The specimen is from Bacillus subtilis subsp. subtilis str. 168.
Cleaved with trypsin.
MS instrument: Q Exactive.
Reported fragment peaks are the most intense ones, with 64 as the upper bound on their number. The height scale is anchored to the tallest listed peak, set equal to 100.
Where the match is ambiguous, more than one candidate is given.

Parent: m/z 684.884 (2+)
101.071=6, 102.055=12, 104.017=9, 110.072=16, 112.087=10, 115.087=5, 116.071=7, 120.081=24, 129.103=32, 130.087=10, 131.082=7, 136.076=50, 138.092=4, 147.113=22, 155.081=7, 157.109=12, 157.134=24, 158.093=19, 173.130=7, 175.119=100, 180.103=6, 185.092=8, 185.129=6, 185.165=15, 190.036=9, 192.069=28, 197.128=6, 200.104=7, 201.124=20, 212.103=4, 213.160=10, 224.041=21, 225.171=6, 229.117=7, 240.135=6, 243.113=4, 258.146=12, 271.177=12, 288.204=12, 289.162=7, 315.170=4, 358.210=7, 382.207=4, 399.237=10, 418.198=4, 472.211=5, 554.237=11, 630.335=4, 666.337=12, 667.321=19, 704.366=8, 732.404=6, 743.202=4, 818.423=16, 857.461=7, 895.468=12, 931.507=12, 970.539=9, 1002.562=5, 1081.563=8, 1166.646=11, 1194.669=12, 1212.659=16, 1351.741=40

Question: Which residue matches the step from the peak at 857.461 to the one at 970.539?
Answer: Measured gap 113.078 versus residue mass 113.084: a match to leucine or isoleucine (L/I).

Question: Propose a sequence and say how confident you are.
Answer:
* RLELGYYVSLR, confident, 99%

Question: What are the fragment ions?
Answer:
* 175.119 = y_1
* 288.204 = y_2
* 857.461 = y_7
* 970.539 = y_8
* 1212.659 = y_10
* 399.237 = b_3
* 732.404 = b_6
* 895.468 = b_7
* 1081.563 = b_9
* 1194.669 = b_10
* 157.109 = y_1-H2O
* 158.093 = y_1-NH3
* 271.177 = y_2-NH3
* 358.210 = y_3-NH3
* 382.207 = b_3-NH3
* 102.055 = Imm-E
* 112.087 = Imm-R-NH3
* 136.076 = Imm-Y